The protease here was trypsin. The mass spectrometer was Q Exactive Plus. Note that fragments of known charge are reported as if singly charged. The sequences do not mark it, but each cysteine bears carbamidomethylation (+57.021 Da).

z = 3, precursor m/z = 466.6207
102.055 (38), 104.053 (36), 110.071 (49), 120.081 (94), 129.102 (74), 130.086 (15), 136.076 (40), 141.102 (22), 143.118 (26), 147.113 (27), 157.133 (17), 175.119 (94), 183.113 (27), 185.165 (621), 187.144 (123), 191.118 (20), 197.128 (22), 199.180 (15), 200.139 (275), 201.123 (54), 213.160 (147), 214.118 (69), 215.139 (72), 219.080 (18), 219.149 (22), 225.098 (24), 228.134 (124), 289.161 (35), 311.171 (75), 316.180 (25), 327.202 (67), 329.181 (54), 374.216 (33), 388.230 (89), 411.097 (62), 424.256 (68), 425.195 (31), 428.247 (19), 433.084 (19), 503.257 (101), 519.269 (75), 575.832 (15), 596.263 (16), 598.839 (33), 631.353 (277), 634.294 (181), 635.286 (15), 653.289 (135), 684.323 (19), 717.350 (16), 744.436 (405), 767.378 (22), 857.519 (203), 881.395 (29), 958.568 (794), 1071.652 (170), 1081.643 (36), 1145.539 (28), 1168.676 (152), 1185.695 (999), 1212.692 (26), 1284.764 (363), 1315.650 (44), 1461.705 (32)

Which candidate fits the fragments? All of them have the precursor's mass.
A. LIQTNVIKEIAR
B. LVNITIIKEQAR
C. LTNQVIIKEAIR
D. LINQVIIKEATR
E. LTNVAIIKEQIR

Answer: B
Matched fragment ions of the b and y series: 2 for A, 13 for B, 4 for C, 2 for D and 5 for E.

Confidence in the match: secure, 99%
Annotation:
  1185.695 y(10)
  958.568 y(8)
  185.165 a(2)
  744.436 y(6)
  1284.764 y(11)
  631.353 y(5)
  200.139 int. NI-28
  857.519 y(7)
  1071.652 y(9)
  1168.676 y(10)-17
  213.160 b(2)
  228.134 int. NI
  187.144 int. IT-28
  503.257 y(4)
  175.119 y(1)
  311.171 int. NIT-18
  215.139 int. IT
  214.118 int. VN
  327.202 b(3)
  329.181 int. NIT
  102.055 immonium E
  374.216 y(3)
  316.180 y(5)(2+)
  197.128 int. IT-18
  428.247 int. VNIT